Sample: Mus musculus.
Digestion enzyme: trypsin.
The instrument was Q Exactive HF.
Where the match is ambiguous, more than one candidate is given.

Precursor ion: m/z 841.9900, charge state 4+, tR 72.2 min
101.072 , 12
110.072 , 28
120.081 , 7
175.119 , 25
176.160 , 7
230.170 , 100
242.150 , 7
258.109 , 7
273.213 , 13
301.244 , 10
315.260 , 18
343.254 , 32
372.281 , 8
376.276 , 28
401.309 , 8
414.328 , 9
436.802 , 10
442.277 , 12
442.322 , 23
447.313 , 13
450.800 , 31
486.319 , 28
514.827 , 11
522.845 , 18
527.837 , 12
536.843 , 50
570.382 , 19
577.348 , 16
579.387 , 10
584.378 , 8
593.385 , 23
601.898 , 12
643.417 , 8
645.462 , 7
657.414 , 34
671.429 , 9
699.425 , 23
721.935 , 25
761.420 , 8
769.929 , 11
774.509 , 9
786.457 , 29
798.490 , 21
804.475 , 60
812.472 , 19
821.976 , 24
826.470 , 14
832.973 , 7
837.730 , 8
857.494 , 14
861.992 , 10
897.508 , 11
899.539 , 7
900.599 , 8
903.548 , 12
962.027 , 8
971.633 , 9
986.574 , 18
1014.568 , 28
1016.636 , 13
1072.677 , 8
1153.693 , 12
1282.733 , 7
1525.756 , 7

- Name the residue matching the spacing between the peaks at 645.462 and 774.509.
  The residue mass of glutamate (E) is 129.043, which matches the gap of 129.047.

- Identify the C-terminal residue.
  Arginine, written R.

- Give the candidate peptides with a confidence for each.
  1) [+229.1629]-AK[+229.1629]LEATLQEEAAIQQEHLEELK[+229.1629]R (confidence 0.90)

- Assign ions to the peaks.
  101.072	imm. Q
110.072	imm. H
175.119	y(1)
230.170	cleaved tag
242.150	internal-LQ
258.109	internal-QE
273.213	a(1)
450.800	b(4)++
486.319	b(5)++
527.837	b(6)-H2O++
536.843	b(6)++
577.348	y(7)++
584.378	b(7)-H2O++
593.385	b(7)++
645.462	y(3)
657.414	b(8)++
671.429	internal-K[+229.1629]LEA
721.935	b(9)++
761.420	y(10)-NH3++
769.929	y(10)++
774.509	y(4)
786.457	b(10)++
821.976	b(11)++
826.470	y(11)++
837.730	precursor-NH3++++
857.494	b(12)++
861.992	y(12)++
897.508	y(13)++
900.599	b(4)
903.548	y(5)
962.027	y(14)++
971.633	b(5)
1016.636	y(6)
1072.677	b(6)
1153.693	y(7)
1282.733	y(8)

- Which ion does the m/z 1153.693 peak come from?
  m/z 1153.693: y(7), the last 7 residues (HLEELKR), charge 1+.